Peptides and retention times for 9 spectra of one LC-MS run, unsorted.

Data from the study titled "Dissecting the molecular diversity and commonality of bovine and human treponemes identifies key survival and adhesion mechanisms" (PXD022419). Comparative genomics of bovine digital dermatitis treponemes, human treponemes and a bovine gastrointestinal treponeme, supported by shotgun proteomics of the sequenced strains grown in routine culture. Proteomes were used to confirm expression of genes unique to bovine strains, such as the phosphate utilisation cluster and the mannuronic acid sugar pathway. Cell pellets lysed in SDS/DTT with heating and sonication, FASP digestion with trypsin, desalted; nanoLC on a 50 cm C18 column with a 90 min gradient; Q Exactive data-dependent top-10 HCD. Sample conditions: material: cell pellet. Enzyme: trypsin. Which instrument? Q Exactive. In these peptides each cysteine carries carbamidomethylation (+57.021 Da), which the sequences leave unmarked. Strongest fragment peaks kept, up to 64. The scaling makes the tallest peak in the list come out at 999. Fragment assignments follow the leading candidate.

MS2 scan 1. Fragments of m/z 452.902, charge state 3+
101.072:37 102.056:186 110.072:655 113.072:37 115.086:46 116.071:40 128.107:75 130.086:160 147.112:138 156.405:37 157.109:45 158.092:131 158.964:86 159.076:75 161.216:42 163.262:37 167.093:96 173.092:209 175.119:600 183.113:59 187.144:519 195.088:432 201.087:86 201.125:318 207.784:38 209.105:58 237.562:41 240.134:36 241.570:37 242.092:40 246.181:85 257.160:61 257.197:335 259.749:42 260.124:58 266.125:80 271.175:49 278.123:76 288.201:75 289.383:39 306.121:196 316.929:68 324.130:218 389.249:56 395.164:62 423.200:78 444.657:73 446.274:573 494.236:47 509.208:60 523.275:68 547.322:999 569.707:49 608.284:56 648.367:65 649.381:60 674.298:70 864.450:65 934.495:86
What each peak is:
y(1)	175.119
y(2)	288.201
y(3)	389.249
y(4)	446.274
y(5)	547.322
y(6)	648.367
y(9)	934.495
b(4)	423.200
b(5)	494.236
b(6)	608.284
y(1)-H2O	157.109
y(1)-NH3	158.092
y(2)-NH3	271.175
a(2)	201.125
internal TG	159.076
internal GH-CO	167.093
internal GH	195.088
internal HA	209.105
internal TTG	260.124
internal GHA	266.125
internal EGH-H2O	306.121
internal EGH	324.130
immonium E	102.056
immonium H	110.072
Putative peptide: VEGHANTTTGTLR 99%
Elution time: 18.7 minutes

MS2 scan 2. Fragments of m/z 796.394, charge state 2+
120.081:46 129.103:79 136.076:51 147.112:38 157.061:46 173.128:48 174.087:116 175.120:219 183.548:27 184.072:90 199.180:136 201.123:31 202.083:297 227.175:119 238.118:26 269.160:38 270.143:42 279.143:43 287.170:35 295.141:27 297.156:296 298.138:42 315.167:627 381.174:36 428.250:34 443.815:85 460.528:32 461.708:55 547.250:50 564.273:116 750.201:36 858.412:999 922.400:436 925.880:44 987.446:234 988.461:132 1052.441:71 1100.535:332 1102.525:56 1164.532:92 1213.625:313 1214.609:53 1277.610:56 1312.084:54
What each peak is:
y(1)	175.120
y(4)	564.273
y(7)	922.400
y(7)++	461.708
y(9)	1164.532
y(10)	1277.610
b(2)	202.083
b(3)	315.167
b(4)	428.250
y(4)-NH3	547.250
y(7)-CH4SO	858.412
y(9)-CH4SO	1100.535
y(10)-CH4SO	1213.625
b(2)-H2O	184.072
b(3)-H2O	297.156
b(3)-NH3	298.138
a(2)	174.087
a(3)	287.170
internal SI-CO	173.128
internal IL-CO	199.180
internal SI	201.123
internal IL	227.175
immonium Y	136.076
Putative peptide: NSILLEPM[Oxidation]NPYER 99%
Elution time: 50.6 minutes

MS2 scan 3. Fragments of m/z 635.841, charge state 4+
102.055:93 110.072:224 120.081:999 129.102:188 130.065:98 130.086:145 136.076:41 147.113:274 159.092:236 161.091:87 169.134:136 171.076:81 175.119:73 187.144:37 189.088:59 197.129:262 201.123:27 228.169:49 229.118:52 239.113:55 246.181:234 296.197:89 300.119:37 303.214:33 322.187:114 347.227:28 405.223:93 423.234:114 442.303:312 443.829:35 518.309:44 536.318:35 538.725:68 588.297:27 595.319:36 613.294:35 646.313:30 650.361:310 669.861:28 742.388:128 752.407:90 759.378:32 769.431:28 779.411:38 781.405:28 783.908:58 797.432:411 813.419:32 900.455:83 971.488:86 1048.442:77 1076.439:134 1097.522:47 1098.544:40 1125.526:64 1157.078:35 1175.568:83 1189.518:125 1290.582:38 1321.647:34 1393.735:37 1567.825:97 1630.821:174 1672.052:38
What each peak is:
y(1)	147.113
y(2)	246.181
y(4)	442.303
y(12)++	759.378
y(13)	1630.821
b(3)	322.187
b(4)	423.234
b(5)	536.318
b(6)	650.361
b(7)	797.432
b(18)++	1098.544
y(1)-H2O	129.102
y(1)-NH3	130.086
y(2)-H2O	228.169
b(4)-H2O	405.223
b(5)-H2O	518.309
b(7)-H2O	779.411
a(7)	769.431
internal PV-CO	169.134
internal PV	197.129
internal LD-CO	201.123
internal LD	229.118
internal HT	239.113
internal PVV	296.197
immonium E	102.055
immonium H	110.072
immonium F	120.081
immonium W	159.092
Putative peptide: AIHTLNFILDEM[Oxidation]DRNWLPVVK 99%
Looks chimeric with: TSEWLDGFASAFYEKR [z=3] - y(1) 175.119, b(2) 189.088, y(2) 303.214, y(4) 595.319, y(5) 742.388, y(6) 813.419, y(7) 900.455, y(8) 971.488
Elution time: 67.6 minutes

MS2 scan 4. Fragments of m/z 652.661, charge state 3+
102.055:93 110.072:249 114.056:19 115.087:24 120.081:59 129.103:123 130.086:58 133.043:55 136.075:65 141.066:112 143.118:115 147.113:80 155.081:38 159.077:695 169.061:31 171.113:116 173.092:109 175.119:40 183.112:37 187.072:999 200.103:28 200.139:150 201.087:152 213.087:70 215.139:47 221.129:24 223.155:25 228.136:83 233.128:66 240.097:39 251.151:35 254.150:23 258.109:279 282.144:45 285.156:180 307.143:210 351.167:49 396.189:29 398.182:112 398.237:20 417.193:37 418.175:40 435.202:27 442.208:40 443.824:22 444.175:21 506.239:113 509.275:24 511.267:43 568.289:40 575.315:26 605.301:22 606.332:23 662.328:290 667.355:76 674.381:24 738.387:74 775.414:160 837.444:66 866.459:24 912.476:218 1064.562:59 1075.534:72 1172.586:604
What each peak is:
y(1)	147.113
y(2)	307.143
y(3)	435.202
y(4)	506.239
y(5)	605.301
y(6)	662.328
y(7)	775.414
y(8)	912.476
y(9)	1075.534
y(10)	1172.586
b(2)	187.072
b(3)	258.109
b(5)	444.175
y(1)-H2O	129.103
y(1)-NH3	130.086
y(3)-H2O	417.193
y(3)-NH3	418.175
b(2)-H2O	169.061
b(3)-H2O	240.097
a(2)	159.077
internal GL-CO	143.118
internal GL	171.113
internal AE-CO	173.092
internal AQ	200.103
internal LN-CO	200.139
internal AE	201.087
internal HL-CO	223.155
internal LN	228.136
internal HL	251.151
internal GLN	285.156
internal PYH	398.182
internal GLNL	398.237
internal LPYH	511.267
internal PYHLG	568.289
internal PYHLGV	667.355
immonium E	102.055
immonium H	110.072
immonium C(cam)	133.043
immonium Y	136.075
Putative peptide: DAAEGLNLPYHLGVAQCK 99%
Elution time: 55.3 minutes

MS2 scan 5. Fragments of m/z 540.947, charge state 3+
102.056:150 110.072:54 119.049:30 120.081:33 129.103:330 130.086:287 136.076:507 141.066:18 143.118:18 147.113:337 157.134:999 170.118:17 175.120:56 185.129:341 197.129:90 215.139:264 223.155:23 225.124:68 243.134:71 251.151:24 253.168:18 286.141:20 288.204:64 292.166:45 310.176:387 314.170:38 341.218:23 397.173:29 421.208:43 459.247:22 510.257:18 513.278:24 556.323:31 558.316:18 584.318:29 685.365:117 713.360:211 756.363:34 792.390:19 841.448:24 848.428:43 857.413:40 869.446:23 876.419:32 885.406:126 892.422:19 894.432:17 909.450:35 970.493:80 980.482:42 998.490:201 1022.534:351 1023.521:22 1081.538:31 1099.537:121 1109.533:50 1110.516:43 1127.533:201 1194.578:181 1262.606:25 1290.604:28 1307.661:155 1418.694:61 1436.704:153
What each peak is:
y(1)	147.113
y(2)	310.176
y(4)	510.257
y(7)	909.450
y(8)	1022.534
y(10)	1194.578
y(11)	1307.661
y(12)	1436.704
b(2)	185.129
b(3)	314.170
y(1)-H2O	129.103
y(1)-NH3	130.086
y(2)-H2O	292.166
y(3)-H2O	421.208
y(7)-NH3	892.422
y(12)-H2O	1418.694
a(2)	157.134
internal LE-CO	215.139
internal LE-H2O	225.124
internal LE	243.134
internal LGD	286.141
internal LREN	513.278
immonium E	102.056
immonium Y	136.076
Putative peptide: ALELGDLRENAEYK 99%
Elution time: 45.2 minutes

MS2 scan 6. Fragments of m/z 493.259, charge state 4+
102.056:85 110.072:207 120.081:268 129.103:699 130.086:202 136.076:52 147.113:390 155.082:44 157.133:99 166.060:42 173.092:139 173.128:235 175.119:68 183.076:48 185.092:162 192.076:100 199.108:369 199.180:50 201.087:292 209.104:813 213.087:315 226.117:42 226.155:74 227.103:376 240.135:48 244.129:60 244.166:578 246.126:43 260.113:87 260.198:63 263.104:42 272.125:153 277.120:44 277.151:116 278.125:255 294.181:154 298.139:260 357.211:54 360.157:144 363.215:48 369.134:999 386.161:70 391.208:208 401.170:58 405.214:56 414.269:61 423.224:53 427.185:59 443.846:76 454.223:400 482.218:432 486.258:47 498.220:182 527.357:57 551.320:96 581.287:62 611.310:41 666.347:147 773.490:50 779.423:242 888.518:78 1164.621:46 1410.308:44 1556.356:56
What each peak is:
y(1)	147.113
y(2)	294.181
y(3)	423.224
y(4)	551.320
y(5)	666.347
y(6)	779.423
b(2)	209.104
b(3)	369.134
b(4)	482.218
b(5)	581.287
y(1)-H2O	129.103
y(1)-NH3	130.086
y(3)-H2O	405.214
a(4)	454.223
internal AEA	272.125
internal PEA	298.139
internal LDK	357.211
internal EAEA	401.170
internal PEAE	427.185
internal LDKE	486.258
internal PEAEA	498.220
immonium E	102.056
immonium H	110.072
immonium F	120.081
Putative peptide: AHCIVPEAEAILDKEFK 99%
Elution time: 57.9 minutes

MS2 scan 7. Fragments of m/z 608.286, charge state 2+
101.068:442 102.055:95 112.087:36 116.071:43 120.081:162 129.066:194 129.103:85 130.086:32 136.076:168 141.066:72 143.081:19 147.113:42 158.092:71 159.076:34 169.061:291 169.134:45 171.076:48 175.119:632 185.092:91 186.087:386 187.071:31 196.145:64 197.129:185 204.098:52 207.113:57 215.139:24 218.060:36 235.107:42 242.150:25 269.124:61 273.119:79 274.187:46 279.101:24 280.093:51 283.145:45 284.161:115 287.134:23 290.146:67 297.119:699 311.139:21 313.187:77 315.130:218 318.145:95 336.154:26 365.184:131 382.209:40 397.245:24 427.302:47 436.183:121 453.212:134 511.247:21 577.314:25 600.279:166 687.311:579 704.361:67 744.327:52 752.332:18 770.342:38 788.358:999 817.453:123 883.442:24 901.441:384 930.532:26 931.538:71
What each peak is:
y(1)	175.119
y(2)	290.146
y(3)	453.212
y(4)	600.279
y(5)	687.311
y(6)	788.358
y(7)	901.441
b(2)	187.071
b(3)	315.130
y(1)-NH3	158.092
y(2)-NH3	273.119
y(3)-NH3	436.183
y(6)-H2O	770.342
b(2)-H2O	169.061
b(3)-H2O	297.119
b(5)-H2O	511.247
a(1)	102.055
a(2)	159.076
a(3)	287.134
internal GQ	186.087
internal IT-H2O	197.129
internal SF-CO	207.113
internal IT	215.139
internal SF	235.107
internal QI	242.150
internal FY-CO	283.145
internal FY	311.139
internal TSF-H2O	318.145
internal TSF	336.154
immonium R-NH3	112.087
immonium F	120.081
immonium Y	136.076
Putative peptide: EGQITSFYDR 99%
Looks chimeric with: SPVILQVSSGAR [z=2] - b(2) 185.092, b(3) 284.161, b(4) 397.245, y(8) 817.453, y(9) 930.532
Elution time: 42.4 minutes

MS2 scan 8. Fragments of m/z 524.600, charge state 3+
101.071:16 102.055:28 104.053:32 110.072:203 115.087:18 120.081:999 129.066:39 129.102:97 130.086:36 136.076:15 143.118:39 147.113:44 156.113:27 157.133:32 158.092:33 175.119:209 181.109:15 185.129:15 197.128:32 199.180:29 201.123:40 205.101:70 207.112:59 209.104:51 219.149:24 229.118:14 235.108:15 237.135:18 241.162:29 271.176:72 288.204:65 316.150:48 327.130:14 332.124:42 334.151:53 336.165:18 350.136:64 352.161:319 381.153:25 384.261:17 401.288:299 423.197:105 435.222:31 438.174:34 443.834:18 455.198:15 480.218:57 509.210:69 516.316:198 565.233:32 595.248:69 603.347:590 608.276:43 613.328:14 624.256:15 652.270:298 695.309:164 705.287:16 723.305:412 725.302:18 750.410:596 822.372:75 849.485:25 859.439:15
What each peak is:
y(1)	175.119
y(2)	288.204
y(3)	401.288
y(4)	516.316
y(5)	603.347
y(6)	750.410
y(7)	849.485
b(3)	352.161
b(4)	423.197
b(5)	480.218
b(6)	595.248
b(7)	652.270
b(8)	723.305
b(9)	822.372
y(1)-NH3	158.092
y(2)-NH3	271.176
y(3)-NH3	384.261
b(3)-H2O	334.151
a(8)	695.309
internal AG-CO	101.071
internal AG	129.066
internal HA-CO	181.109
internal DI-CO	201.123
internal FS-CO	207.112
internal HA	209.104
internal DI	229.118
internal FS	235.108
internal VH	237.135
internal SDI	316.150
internal FSD-H2O	332.124
internal FSD	350.136
internal HAGD	381.153
immonium H	110.072
immonium F	120.081
Putative peptide: DVHAGDGAVFSDIIR 99%
Elution time: 54.7 minutes

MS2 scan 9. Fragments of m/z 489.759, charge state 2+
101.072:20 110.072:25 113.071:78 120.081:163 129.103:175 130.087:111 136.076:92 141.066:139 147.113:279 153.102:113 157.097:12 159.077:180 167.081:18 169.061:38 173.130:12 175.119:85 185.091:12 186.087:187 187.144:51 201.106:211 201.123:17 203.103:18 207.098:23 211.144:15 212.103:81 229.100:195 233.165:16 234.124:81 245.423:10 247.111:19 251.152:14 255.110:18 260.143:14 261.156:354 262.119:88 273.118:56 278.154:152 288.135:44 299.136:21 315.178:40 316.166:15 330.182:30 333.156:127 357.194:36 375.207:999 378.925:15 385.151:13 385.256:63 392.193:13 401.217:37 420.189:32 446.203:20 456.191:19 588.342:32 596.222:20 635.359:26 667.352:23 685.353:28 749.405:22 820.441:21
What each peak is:
y(1)	147.113
y(2)	278.154
y(3)	375.207
y(5)	635.359
y(6)	749.405
y(7)	820.441
b(2)	159.077
y(1)-H2O	129.103
y(1)-NH3	130.087
y(2)-H2O	260.143
y(3)-H2O	357.194
b(2)-H2O	141.066
b(3)-H2O	212.103
internal AN	186.087
internal PM-CO	201.106
internal IP	211.144
internal PM	229.100
internal NF-CO	234.124
internal SAN-H2O	255.110
internal NF	262.119
internal SAN	273.118
internal ANF	333.156
internal SANF	420.189
immonium F	120.081
Putative peptide: ASANFIPMK 99%
Elution time: 41.1 minutes